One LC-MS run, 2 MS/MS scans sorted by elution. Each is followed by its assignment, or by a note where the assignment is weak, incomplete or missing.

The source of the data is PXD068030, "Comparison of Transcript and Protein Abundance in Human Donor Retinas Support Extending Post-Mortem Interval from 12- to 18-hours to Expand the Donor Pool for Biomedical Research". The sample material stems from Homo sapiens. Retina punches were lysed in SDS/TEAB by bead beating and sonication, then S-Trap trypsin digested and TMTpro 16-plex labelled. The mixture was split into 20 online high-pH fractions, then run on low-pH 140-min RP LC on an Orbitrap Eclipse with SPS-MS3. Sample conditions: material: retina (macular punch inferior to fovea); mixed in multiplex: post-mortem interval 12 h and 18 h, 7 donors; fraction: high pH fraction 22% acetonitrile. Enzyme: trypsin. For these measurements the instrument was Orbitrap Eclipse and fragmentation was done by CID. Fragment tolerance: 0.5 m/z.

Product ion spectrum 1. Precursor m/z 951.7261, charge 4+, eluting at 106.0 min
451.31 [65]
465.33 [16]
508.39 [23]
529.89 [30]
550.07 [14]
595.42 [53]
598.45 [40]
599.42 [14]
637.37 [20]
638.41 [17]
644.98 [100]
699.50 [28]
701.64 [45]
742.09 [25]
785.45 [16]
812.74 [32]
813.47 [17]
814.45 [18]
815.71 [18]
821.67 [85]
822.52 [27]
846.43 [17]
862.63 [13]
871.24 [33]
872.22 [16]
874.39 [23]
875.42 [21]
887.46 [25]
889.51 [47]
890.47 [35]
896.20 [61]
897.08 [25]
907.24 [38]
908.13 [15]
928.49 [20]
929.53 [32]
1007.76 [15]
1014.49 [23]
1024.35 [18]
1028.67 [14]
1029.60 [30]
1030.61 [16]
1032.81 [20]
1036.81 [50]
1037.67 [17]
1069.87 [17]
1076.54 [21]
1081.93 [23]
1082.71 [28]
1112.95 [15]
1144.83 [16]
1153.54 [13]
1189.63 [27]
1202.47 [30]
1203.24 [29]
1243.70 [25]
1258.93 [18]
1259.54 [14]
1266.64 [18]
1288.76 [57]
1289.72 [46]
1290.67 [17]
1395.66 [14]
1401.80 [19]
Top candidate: [TMTpro]-SPEEVTELVLDNC[Carbamidomethyl]LC[Carbamidomethyl]VN[Deamidated]GEIEGLNDTFK[TMTpro] [0.65] / [TMTpro]-SPEEVTELVLDNC[Carbamidomethyl]LC[Carbamidomethyl]VNGEIEGLN[Deamidated]DTFK[TMTpro] [0.15] / something else [0.20]
Protein match: Acidic leucine-rich nuclear phosphoprotein 32 family member E (ANP32E, Q9BTT0)
Protein positions: 15-42
Labelled peaks under the best match:
451.31 y1
550.07 y7^2+
598.45 y2
599.42 y2 isotope
699.50 y3
701.64 b10^2+
814.45 y4
821.67 y12^2+
846.43 b5
871.24 y13^2+
928.49 y5
929.53 b6-18
1007.76 y15^2+
1032.81 b15^2+
1076.54 b7
1144.83 y17^2+
1189.63 b8
1258.93 y19^2+
1288.76 b9
1289.72 b9 isotope
1401.80 b10

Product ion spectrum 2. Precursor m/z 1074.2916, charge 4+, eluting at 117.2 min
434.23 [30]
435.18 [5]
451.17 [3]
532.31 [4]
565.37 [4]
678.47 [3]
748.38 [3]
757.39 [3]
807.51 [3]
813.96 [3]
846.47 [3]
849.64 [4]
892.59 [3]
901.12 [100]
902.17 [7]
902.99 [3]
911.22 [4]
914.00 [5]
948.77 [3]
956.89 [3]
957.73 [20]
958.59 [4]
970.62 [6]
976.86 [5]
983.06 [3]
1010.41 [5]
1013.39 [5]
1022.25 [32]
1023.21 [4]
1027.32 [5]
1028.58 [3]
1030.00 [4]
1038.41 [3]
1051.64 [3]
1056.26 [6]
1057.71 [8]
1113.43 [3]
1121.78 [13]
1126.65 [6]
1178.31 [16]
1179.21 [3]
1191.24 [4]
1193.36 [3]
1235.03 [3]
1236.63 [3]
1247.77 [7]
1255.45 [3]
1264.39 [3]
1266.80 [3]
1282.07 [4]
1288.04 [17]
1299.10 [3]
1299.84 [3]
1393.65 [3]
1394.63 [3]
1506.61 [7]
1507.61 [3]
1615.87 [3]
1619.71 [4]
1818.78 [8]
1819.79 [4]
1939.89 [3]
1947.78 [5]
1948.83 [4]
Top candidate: [TMTpro]-EPWEC[Trioxidation]EEEELAEILQAELPDADK[TMTpro]YEINK[TMTpro] [0.85] / something else [0.15]
Intensity explained: 61%
Protein match: Rod cGMP-specific 3',5'-cyclic phosphodiesterase subunit alpha (PDE6A, P16499)
Protein positions: 478-505
Stretches of unproven order: P2-E4, C5-E12, P19-K23, N27-K28
Labelled peaks:
434.23 b1
435.18 b1 isotope
565.37 y2
678.47 y3
807.51 y4
846.47 b4
901.12 y10^2+
957.73 y11^2+
970.62 y5
1022.25 y12^2+
1057.71 y13^2+
1121.78 y14^2+
1178.31 y15^2+
1191.24 b17^2+
1235.03 y16^2+
1247.77 b18^2+
1288.04 y27^3+
1939.89 b13